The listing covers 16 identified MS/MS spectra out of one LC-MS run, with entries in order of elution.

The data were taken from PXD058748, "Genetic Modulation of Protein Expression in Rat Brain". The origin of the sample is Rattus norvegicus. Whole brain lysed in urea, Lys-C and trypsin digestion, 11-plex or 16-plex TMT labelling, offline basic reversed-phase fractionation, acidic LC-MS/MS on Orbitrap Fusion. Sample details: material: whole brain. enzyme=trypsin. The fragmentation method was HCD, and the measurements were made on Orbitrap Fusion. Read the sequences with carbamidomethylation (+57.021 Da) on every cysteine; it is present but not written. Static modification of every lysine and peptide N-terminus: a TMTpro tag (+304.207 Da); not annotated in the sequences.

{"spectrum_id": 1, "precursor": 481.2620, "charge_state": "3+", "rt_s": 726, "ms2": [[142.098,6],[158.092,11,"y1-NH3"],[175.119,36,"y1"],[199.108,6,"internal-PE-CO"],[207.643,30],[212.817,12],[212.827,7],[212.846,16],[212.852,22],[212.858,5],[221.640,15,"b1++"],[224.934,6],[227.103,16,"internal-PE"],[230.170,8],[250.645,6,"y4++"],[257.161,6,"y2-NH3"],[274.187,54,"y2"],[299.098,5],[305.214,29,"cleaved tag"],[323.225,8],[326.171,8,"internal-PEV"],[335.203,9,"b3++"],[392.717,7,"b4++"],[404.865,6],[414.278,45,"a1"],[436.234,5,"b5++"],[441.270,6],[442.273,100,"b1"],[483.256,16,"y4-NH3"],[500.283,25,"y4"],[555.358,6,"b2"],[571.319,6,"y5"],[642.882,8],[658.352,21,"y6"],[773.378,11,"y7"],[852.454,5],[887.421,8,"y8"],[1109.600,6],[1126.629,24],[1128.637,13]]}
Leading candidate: HINDSAPEVR
Assignment confidence: high, 99%
Theoretical neutral mass: 1440.7646 Da | Error: -0.3 ppm | Species: Rattus norvegicus

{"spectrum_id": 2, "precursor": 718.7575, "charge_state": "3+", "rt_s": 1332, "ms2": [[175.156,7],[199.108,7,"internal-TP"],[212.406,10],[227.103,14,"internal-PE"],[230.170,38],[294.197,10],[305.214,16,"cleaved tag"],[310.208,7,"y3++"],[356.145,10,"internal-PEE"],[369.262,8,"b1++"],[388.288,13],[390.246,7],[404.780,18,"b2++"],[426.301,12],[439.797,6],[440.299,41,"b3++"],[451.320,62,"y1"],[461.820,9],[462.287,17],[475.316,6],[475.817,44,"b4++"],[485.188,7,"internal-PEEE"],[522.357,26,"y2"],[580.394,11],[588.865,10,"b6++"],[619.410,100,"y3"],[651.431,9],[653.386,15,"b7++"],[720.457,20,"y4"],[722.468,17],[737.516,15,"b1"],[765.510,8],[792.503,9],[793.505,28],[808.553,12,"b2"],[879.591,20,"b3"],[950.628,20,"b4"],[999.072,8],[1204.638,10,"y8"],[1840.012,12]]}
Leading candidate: KAAAPEEETPAK
Assignment confidence: high, 99%
Theoretical neutral mass: 2153.2514 Da | Error: -0.3 ppm | Species: Rattus norvegicus

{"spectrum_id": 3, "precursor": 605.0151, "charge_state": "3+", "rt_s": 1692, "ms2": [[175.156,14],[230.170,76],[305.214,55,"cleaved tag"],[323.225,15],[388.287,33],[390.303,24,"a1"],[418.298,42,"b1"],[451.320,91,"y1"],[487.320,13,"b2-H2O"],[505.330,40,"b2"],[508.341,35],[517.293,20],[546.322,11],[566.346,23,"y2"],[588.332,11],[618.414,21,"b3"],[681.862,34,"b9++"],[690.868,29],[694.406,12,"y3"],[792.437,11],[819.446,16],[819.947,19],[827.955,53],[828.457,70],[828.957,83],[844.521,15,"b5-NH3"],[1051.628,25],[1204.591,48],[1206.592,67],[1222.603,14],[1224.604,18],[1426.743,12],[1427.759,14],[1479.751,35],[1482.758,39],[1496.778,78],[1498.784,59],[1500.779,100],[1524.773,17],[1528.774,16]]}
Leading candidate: LSISREEQDK
Assignment confidence: high, 99%
Theoretical neutral mass: 1812.0238 Da | Error: -0.2 ppm | Species: Rattus norvegicus

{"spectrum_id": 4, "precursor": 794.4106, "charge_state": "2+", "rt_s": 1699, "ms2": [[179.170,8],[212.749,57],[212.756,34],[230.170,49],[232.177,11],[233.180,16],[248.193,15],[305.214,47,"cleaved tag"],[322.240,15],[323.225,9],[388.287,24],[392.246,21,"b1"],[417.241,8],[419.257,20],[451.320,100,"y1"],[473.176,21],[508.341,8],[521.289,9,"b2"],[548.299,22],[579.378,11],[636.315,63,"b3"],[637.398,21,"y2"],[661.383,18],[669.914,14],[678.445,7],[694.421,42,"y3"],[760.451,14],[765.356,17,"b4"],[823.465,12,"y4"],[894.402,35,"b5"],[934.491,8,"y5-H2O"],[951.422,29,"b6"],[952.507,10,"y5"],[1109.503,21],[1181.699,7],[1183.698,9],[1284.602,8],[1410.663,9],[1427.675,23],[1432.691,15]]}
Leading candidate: SEDEEGWK
Assignment confidence: high, 99%
Theoretical neutral mass: 1586.8073 Da | Error: -0.4 ppm

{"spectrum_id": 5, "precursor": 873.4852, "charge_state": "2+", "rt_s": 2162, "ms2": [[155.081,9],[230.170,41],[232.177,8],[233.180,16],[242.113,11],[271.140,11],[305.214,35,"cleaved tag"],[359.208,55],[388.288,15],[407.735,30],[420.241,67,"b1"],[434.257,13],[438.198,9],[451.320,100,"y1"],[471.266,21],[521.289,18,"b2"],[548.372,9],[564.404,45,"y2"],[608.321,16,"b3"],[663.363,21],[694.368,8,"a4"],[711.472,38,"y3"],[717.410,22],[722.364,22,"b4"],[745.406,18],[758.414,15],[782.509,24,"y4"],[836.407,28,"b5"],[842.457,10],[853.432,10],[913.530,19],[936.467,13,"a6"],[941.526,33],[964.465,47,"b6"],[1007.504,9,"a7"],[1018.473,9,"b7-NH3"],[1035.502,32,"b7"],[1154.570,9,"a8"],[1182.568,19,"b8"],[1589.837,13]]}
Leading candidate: DTSNNQAFLK
Assignment confidence: high, 99%
Theoretical neutral mass: 1744.9605 Da | Error: -2.7 ppm

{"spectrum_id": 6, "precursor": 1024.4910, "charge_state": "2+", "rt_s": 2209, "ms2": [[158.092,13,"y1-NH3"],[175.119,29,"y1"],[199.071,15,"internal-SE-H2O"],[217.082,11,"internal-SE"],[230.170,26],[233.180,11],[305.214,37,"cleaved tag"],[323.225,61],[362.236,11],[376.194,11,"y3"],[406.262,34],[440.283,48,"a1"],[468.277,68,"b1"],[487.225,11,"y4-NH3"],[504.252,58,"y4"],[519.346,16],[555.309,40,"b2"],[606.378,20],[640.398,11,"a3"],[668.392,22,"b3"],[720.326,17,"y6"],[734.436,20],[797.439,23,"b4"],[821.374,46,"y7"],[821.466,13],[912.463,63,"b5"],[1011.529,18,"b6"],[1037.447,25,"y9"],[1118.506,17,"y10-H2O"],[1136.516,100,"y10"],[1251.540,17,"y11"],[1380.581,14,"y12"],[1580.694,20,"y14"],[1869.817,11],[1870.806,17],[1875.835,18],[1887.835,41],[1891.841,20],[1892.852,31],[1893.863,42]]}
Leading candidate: YSLEDVSETSEQSNR
Assignment confidence: high, 99%
Theoretical neutral mass: 2046.9666 Da | Error: +0.4 ppm | Species: Rattus norvegicus

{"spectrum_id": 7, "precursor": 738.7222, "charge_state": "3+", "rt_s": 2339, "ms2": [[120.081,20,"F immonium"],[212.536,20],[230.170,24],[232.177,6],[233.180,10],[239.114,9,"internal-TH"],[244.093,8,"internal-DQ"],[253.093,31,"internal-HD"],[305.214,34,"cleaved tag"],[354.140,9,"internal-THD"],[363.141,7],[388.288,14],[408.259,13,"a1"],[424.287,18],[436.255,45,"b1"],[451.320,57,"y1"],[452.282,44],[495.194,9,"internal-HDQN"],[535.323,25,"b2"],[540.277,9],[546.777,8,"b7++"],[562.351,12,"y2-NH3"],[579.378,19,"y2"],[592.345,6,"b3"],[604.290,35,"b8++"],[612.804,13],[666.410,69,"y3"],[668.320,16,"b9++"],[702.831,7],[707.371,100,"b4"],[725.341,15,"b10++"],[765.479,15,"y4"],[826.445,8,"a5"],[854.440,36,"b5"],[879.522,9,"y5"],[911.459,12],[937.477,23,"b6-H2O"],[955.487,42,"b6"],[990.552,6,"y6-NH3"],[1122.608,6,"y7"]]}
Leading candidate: MVGDFTHDQNVSQK
Assignment confidence: high, 99%
Theoretical neutral mass: 2213.1396 Da | Error: +2.3 ppm | Species: Rattus norvegicus

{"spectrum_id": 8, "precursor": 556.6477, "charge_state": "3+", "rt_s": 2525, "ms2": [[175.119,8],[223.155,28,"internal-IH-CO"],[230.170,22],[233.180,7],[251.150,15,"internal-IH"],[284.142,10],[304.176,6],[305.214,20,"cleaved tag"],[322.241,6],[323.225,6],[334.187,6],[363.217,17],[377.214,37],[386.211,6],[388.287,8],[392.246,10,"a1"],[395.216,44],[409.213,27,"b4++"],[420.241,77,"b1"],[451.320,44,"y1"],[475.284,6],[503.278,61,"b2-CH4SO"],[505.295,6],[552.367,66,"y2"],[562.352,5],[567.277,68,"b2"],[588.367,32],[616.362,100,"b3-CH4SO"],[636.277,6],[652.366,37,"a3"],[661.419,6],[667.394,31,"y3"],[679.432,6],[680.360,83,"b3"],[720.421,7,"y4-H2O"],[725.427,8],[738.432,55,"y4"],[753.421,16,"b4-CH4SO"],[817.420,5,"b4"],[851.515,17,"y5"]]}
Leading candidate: DM[Oxidation]IHIADTK
Assignment confidence: high, 99%
Theoretical neutral mass: 1666.9209 Da | Error: +0.2 ppm | Species: Rattus norvegicus

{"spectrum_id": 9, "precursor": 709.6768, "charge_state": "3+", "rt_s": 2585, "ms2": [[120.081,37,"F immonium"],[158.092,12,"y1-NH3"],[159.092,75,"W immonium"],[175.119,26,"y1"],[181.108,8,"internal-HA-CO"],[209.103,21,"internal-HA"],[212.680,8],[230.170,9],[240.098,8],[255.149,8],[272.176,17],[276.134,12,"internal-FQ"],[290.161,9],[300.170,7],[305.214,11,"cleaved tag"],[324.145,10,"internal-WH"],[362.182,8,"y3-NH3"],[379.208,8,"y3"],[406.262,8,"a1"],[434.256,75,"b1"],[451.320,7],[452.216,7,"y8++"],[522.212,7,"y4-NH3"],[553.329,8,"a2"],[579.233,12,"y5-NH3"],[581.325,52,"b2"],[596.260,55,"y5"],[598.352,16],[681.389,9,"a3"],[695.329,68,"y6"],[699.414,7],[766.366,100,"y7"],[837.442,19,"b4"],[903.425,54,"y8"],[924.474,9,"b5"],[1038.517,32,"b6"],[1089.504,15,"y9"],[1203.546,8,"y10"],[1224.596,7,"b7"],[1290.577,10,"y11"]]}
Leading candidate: EFQQSNWHAVGCGFR
Assignment confidence: high, 99%
Theoretical neutral mass: 2126.0077 Da | Error: +0.4 ppm

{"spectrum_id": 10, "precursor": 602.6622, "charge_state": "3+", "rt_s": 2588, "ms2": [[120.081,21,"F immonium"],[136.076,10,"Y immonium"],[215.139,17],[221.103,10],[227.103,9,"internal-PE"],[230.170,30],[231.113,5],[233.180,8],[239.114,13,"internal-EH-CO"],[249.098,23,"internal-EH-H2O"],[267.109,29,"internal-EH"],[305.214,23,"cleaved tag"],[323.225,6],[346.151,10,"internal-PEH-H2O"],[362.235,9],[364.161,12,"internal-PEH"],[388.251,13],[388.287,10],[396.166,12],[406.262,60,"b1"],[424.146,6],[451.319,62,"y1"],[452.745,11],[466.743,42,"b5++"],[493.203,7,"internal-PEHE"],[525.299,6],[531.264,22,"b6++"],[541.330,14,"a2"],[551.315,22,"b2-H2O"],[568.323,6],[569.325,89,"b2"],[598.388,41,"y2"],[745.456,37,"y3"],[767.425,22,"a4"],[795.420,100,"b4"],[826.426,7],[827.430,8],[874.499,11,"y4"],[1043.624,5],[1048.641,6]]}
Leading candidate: TYPEHEFFK
Assignment confidence: high, 99%
Theoretical neutral mass: 1804.9645 Da | Error: +0.1 ppm | Species: Rattus norvegicus

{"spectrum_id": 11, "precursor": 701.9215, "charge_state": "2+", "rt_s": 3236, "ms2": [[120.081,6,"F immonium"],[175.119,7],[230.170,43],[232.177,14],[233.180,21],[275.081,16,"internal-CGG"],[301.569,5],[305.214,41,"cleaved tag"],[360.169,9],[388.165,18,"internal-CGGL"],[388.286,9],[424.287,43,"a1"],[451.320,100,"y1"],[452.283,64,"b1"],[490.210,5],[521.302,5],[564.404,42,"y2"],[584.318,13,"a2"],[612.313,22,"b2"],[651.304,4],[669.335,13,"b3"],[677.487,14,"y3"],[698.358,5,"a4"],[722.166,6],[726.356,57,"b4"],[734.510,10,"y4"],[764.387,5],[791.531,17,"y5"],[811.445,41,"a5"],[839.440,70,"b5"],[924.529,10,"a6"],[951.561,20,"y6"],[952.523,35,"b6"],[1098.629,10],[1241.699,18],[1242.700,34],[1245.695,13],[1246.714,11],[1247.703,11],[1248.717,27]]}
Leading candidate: FCGGLIK
Assignment confidence: high, 99%
Theoretical neutral mass: 1401.8299 Da | Error: -1.1 ppm

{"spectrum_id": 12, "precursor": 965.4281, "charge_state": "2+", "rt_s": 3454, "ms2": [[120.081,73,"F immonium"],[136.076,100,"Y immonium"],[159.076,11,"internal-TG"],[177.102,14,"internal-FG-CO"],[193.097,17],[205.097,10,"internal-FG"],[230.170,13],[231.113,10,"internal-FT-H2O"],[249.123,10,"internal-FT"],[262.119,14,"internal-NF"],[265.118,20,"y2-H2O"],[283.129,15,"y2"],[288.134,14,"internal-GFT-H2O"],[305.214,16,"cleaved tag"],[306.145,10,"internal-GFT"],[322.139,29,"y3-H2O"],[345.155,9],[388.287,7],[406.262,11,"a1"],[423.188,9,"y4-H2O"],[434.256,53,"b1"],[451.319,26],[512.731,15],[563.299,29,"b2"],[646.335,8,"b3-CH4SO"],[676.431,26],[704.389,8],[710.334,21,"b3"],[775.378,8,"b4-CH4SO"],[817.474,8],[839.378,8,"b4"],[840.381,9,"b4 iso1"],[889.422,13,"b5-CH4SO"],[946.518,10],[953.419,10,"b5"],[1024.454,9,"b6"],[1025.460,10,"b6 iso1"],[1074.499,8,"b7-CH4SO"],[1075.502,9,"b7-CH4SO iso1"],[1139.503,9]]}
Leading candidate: EEM[Oxidation]ENANFGFTGYT
Assignment confidence: high, 99%
Theoretical neutral mass: 1928.8423 Da | Error: -0.3 ppm

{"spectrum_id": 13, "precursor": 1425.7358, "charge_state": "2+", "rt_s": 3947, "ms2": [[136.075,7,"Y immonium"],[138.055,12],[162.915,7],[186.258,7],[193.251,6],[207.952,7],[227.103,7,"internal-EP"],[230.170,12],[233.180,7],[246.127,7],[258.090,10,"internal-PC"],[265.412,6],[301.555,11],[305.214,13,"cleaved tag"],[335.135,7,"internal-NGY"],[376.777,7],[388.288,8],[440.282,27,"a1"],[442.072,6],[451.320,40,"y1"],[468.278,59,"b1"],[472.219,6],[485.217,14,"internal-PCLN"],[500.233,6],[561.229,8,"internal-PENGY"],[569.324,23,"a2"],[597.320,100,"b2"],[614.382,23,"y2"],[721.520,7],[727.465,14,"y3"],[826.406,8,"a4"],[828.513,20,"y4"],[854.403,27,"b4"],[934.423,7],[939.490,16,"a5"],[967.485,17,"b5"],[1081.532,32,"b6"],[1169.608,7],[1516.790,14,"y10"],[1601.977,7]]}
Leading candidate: YEPCLNPGVPENGYQTLYK
Assignment confidence: high, 99%
Theoretical neutral mass: 2849.4555 Da | Error: +0.5 ppm | Species: Rattus norvegicus

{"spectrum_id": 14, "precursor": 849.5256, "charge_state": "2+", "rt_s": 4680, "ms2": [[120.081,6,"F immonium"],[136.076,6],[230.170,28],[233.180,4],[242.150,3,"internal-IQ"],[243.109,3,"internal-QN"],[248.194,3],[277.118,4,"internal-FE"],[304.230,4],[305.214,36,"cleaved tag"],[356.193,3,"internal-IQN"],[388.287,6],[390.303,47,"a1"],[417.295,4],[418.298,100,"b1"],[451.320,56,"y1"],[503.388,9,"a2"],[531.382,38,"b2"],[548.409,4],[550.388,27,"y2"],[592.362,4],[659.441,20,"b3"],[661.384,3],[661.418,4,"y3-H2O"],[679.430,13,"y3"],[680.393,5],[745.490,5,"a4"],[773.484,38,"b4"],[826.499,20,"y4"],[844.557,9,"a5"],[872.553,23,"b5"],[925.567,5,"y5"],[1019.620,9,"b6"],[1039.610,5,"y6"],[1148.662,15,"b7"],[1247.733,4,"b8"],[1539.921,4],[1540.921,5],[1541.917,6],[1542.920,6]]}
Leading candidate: LIQNVFEVK
Assignment confidence: high, 99%
Theoretical neutral mass: 1697.0373 Da | Error: -0.4 ppm | Species: Rattus norvegicus

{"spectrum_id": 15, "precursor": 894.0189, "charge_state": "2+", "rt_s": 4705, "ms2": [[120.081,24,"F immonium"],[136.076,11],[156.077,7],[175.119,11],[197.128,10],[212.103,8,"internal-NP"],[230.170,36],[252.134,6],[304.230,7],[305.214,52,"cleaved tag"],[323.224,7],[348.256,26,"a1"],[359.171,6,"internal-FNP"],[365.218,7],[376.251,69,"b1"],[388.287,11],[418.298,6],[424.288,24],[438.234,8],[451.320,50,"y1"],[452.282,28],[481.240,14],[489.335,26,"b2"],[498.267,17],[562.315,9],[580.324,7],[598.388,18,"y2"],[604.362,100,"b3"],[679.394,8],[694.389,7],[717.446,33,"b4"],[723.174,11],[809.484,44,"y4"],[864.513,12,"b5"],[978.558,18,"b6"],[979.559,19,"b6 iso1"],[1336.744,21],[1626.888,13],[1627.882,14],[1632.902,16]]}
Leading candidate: AIDLFNPNFK
Assignment confidence: high, 99%
Theoretical neutral mass: 1786.0275 Da | Error: -2.4 ppm | Species: Rattus norvegicus

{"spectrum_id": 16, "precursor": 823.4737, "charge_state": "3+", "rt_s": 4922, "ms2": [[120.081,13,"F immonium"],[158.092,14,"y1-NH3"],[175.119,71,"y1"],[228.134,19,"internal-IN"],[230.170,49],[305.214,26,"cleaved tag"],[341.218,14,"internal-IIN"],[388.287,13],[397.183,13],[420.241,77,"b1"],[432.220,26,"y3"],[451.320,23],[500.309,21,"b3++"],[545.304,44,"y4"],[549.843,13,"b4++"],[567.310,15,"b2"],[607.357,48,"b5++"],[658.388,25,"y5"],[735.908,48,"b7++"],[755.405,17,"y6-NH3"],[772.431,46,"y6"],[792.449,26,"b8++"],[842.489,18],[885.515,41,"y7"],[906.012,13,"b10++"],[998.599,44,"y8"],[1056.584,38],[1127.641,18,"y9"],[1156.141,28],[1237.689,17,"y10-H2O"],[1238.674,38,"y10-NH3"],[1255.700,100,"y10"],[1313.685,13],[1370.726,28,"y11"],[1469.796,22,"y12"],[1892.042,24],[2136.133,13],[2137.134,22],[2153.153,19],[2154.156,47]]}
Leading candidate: DFKVDQEIINIIQER
Assignment confidence: high, 99%
Theoretical neutral mass: 2467.3932 Da | Error: +2.5 ppm | Species: Rattus norvegicus